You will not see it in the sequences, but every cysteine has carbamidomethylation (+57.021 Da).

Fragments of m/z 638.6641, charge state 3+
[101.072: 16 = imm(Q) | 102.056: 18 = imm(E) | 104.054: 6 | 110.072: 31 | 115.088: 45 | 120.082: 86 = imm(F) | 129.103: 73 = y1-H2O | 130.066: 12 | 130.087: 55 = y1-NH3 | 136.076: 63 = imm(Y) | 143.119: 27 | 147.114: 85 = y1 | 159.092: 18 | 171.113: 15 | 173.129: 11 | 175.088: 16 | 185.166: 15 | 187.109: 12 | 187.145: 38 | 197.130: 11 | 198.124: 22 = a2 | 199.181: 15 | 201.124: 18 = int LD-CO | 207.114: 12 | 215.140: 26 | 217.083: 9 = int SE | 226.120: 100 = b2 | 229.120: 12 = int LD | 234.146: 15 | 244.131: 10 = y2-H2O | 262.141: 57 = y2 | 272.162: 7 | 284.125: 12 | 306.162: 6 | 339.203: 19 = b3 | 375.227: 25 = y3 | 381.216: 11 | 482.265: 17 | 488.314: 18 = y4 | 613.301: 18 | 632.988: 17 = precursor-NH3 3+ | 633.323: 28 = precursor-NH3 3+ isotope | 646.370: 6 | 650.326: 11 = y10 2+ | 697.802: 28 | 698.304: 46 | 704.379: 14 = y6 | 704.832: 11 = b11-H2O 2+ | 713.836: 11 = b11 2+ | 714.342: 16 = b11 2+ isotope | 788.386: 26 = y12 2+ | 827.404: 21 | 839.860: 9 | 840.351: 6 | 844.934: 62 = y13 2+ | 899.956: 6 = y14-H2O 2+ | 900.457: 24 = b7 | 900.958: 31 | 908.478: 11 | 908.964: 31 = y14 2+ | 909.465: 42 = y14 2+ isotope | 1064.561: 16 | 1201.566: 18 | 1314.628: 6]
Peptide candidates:
1) PQLFEREFYSEILDK: 99%
Modified residues: none
Elemental formula: C89H132N20O27
Precursor error: +7.0 ppm
Species: Homo sapiens

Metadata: The sample was taken from Homo sapiens. The digestion used trypsin. Ions fragmented via HCD.